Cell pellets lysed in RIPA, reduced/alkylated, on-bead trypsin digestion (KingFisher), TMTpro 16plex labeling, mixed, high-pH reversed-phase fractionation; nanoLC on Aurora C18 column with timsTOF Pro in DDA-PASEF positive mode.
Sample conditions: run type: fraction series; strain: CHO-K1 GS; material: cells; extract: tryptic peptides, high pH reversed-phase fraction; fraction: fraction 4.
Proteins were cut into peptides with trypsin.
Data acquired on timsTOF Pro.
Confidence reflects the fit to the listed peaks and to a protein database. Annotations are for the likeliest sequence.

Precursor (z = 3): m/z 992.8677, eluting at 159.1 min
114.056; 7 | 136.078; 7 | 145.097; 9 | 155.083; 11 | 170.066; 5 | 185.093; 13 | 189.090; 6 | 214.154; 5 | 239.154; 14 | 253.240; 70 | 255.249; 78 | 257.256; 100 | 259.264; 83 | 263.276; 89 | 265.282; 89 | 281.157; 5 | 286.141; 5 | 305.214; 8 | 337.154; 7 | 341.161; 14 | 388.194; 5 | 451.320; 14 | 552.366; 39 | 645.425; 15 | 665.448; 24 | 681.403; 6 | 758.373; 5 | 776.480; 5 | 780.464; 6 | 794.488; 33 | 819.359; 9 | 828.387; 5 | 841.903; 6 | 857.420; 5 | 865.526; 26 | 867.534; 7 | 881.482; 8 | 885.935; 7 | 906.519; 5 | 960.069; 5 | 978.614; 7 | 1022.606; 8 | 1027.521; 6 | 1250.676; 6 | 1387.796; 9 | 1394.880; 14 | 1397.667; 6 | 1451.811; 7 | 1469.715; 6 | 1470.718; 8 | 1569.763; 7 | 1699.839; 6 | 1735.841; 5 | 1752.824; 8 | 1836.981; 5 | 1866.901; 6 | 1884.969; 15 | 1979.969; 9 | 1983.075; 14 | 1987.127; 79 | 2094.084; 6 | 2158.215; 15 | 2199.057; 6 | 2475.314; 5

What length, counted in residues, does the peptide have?
Its length is 22 residues.

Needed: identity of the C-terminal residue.
Lysine, i.e. K.

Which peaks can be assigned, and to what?
- y1, 451.32
- y2, 552.37
- y3, 665.45
- y4, 794.49
- y5, 865.53
- y6, 978.61
- y14, 2158.22
- b1, 114.06
- b2, 185.09
- b3, 286.14
- b8, 819.36
- b13, 1699.84
- b14(2+), 885.94
- y4-H2O, 776.48
- b13-NH3(2+), 841.90
- b14-H2O, 1752.82
- b15-NH3, 1866.90
- b17-H2O, 2094.08
- intact tag, 305.21

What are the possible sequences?
  (ac)-AATSQGNFDGK(tmtpro)FEALDLAELTK(tmtpro) [high, 99%]

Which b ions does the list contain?
b1, b2, b3, b8, b13 and b14.

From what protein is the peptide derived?
FUN14 domain-containing protein 2 (Fundc2, G3HV88), residues 2 to 23.

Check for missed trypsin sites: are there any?
1 altogether: after K11.

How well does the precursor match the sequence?
Against the calculated m/z of 992.8652, the error is +2.5 ppm.